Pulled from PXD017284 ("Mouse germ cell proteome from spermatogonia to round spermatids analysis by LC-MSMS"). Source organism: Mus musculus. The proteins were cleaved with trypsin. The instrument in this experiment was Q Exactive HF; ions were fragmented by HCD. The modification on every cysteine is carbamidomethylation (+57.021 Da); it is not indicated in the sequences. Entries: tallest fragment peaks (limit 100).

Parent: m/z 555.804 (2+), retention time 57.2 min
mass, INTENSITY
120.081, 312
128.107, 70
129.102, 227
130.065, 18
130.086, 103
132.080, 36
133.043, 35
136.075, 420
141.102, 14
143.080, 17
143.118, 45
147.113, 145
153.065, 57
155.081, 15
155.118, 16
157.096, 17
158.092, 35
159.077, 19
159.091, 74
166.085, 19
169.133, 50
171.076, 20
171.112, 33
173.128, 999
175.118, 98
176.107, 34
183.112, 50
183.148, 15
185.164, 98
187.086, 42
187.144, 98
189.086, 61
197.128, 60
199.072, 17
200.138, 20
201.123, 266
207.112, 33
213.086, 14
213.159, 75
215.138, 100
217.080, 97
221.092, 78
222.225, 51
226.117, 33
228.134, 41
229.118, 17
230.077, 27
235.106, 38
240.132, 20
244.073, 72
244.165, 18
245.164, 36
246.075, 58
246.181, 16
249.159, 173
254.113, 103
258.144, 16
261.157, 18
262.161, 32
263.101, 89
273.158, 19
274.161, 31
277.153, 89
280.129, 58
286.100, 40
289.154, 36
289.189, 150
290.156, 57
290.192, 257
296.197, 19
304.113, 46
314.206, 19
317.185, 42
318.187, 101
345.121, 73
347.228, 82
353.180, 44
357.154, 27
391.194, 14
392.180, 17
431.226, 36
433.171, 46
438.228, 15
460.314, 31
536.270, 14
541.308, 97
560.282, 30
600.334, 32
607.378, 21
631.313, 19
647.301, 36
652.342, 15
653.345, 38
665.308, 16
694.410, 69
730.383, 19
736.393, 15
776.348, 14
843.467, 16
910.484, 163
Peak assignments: y1 = 147.11 | y2 = 246.18 | y3 = 347.23 | y4 = 460.31 | y5 = 607.38 | y6 = 694.41 | y8 = 910.48 | b2 = 201.12 | y1-H2O = 129.10 | y1-NH3 = 130.09 | b2-H2O = 183.11 | a2 = 173.13 | int(SES-H2O) = 286.10 | int(LTV-H2O) = 296.20 | int(SES) = 304.11 | int(LTV) = 314.21 | imm. F = 120.08
Best match: SISESFLTVK (99%)
Calculated monoisotopic mass: 1109.5968 Da | Matched intensity: 38% | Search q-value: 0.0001 | Source protein: Protein phosphatase Slingshot homolog 2 (Ssh2, Q5SW75) | Location: 36-45 | Measured neutral mass: 1109.593 Da | Stretches of unproven order: S1-I2, S3-E4